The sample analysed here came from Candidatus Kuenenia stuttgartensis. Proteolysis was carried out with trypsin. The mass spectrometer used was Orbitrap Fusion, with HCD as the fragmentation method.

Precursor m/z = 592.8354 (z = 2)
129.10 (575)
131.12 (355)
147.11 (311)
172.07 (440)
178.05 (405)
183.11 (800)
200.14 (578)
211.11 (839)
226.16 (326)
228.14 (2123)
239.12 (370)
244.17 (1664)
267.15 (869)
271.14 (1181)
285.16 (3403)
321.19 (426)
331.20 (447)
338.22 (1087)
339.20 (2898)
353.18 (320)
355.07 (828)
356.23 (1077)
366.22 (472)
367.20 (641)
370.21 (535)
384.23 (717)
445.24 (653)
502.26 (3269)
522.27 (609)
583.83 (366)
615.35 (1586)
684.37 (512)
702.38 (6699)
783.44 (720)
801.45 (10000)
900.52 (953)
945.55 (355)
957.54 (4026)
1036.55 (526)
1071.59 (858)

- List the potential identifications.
  LNGVVSIGGGSPK (confidence 99%)

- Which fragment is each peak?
  129.10 → y1-H2O
147.11 → y1
172.07 → int. NG
200.14 → a2
211.11 → b2-NH3
226.16 → y2-H2O
228.14 → b2
244.17 → y2
267.15 → b3-H2O
271.14 → int. NGV
285.16 → b3
331.20 → y3
356.23 → a4
366.22 → b4-H2O
367.20 → b4-NH3
370.21 → y4-H2O
384.23 → b4
445.24 → y5
502.26 → y6
583.83 → parent-H2O++
615.35 → y7
684.37 → y8-H2O
702.38 → y8
783.44 → y9-H2O
801.45 → y9
900.52 → y10
957.54 → y11
1071.59 → y12

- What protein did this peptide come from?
  Deoxyhypusine synthase-like protein (dys-1, Q1Q3T5, Kuenenia stuttgartiensis), residues 246 to 258.

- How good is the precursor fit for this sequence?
  The theoretical m/z is 592.8353, which gives an error of +0.1 ppm.

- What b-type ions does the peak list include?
  b2, b3 and b4.

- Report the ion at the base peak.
  The peak at m/z 801.45 belongs to y9, i.e. the last 9 residues (VSIGGGSPK), charge 1+.